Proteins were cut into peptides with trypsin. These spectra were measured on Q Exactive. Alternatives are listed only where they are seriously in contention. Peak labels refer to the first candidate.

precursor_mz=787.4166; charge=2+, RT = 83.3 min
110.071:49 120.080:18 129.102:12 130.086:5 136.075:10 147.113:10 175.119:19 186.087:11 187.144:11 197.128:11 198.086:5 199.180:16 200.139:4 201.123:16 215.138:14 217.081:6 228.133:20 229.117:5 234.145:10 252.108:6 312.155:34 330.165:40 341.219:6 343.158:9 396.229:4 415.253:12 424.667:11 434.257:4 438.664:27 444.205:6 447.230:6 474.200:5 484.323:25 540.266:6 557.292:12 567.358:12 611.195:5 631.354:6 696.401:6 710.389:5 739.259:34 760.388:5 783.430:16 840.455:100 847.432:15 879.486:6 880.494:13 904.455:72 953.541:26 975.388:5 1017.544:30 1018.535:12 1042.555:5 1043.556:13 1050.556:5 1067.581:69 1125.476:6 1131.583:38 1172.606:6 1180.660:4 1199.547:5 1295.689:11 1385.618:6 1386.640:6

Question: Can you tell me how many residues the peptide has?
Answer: 14 residues.

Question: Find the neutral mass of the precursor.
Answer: Take the m/z, subtract 1.00728, multiply what remains by 2, and you get 1572.819 Da.

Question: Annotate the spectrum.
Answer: 175.119 (y_1), 484.323 (y_4), 631.354 (y_5), 847.432 (y_7), 904.455 (y_8), 1017.544 (y_9), 1131.583 (y_10), 215.138 (b_2), 330.165 (b_3), 557.292 (b_5), 567.358 (y_5-CH4SO), 696.401 (y_6-CH4SO), 783.430 (y_7-CH4SO), 840.455 (y_8-CH4SO), 953.541 (y_9-CH4SO), 1067.581 (y_10-CH4SO), 1180.660 (y_11-CH4SO), 1295.689 (y_12-CH4SO), 197.128 (b_2-H2O), 312.155 (b_3-H2O), 540.266 (b_5-NH3), 187.144 (a_2), 341.219 (int(INL)), 343.158 (int(DIN)), 444.205 (int(TDIN))

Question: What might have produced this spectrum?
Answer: ITDINLGSEM[Oxidation]PVIR
Match probability: 99%

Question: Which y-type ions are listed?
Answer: y1, y4, y5, y7, y8, y9 and y10.